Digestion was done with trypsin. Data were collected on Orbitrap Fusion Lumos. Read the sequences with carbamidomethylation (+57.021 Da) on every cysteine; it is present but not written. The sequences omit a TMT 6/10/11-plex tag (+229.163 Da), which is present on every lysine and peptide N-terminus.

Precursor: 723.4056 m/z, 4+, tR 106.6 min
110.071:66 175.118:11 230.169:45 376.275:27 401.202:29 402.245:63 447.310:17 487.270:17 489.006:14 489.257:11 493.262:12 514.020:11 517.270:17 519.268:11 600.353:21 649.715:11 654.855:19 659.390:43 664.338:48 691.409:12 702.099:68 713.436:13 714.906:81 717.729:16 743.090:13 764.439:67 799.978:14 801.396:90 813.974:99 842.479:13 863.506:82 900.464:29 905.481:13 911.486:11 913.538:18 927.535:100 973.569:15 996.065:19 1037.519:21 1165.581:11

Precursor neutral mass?
2889.593 Da, which is the difference m/z − 1.00728 multiplied by 4.

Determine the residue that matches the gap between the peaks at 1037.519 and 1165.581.
The gap amounts to 128.062; the matching residue is glutamine (Q) at residue mass 128.059.

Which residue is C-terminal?
R (arginine).

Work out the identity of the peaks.
175.118 [y1+], 402.245 [y4+], 517.270 [y5+], 664.338 [y6+], 801.396 [y7+], 401.202 [y7++], 900.464 [y8+], 1037.519 [y9+], 519.268 [y9++], 1165.581 [y10+], 487.270 [b2+], 600.353 [b3+], 713.436 [b4+], 842.479 [b5+], 714.906 [b8++], 764.439 [b9++], 813.974 [b10++], 863.506 [b11++], 927.535 [b12++], 996.065 [b13++], 743.090 [b15+++], 110.071 [H immonium], 230.169 [cleaved tag]

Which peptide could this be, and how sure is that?
QEILENKDVVVQHVHFDGLGR
Conf.: 99%

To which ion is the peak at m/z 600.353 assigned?
That's b3+ at m/z 600.353, in other words the first 3 residues (QEI), charge 1+.

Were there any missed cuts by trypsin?
1 (after K7).

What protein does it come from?
POTRA domain-containing protein (SAMM50, A0ABI7YEQ9), residues 37 to 57.

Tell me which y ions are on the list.
y1, y4, y5, y6, y7, y8, y9 and y10.